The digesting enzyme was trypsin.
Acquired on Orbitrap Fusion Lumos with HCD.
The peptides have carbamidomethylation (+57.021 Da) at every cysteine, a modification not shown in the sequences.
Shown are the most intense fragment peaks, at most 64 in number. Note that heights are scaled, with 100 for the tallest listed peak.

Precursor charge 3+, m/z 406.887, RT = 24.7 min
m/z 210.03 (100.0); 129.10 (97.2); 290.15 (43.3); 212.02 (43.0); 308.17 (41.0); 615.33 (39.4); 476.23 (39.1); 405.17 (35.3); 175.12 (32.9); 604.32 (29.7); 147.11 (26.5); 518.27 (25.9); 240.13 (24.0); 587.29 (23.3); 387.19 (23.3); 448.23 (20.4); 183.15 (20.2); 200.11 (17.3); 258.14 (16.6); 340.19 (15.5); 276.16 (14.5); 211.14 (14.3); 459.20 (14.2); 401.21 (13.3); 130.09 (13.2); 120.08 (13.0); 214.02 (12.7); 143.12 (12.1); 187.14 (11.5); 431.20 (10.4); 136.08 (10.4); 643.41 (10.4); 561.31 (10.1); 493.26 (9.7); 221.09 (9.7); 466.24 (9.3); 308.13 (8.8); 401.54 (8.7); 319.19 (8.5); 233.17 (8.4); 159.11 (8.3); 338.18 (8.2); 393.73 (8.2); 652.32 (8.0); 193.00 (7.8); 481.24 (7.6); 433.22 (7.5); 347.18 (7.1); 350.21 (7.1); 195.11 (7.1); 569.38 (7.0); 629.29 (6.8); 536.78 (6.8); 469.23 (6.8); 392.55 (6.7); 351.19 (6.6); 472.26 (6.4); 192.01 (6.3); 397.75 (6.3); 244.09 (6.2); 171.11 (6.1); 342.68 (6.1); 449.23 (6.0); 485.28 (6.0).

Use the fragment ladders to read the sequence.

The precursor's neutral mass is 1217.639 Da, given m/z 406.887 and charge 3+.

Reading the y ions from the C-terminus, with water plus a proton (19.018) as the start:
y1 147.11: +128.09 = K
y2 276.16: +129.05 = E
y ion 615.33: +339.17 = a gap, not read here
From the last y ion to the intact peptide (MH+): 603.32 = a gap, not read here

Start at 1.007 (a proton) and follow the b series from the N-terminus:
b ion 200.11: +199.10 = a gap that could be A + Q
b ion 347.18: +147.07 = F
b ion 476.23: +129.05 = E
b ion 604.32: +128.09 = K

Partial sequence: <gap 199.10>FEK<gap 339.17>EK.

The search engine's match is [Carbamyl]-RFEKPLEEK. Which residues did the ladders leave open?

199.10: [Carbamyl]-R, 199.107 by calculation
339.17: PLE, 339.179 by calculation
Its calculated mass is 1217.640 Da, and the precursor gives 1217.639.

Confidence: fairly confident, 85%
Fragment matches: y1-H2O at 129.10; y5 2+ at 308.17; y5 at 615.33; b3 at 476.23; b4 at 604.32; y1 at 147.11; b4-NH3 at 587.29; y3-H2O at 387.19; a3 at 448.23; b1 at 200.11; y2-H2O at 258.14; internal PLE at 340.19; y2 at 276.16; b3-NH3 at 459.20; p-NH3 3+ at 401.21; y1-NH3 at 130.09; imm(F) at 120.08; a2 at 319.19; b2 at 347.18; b8 2+ at 536.78; internal PLEE at 469.23; b5 2+ at 351.19; b7 2+ at 472.26; b5-NH3 2+ at 342.68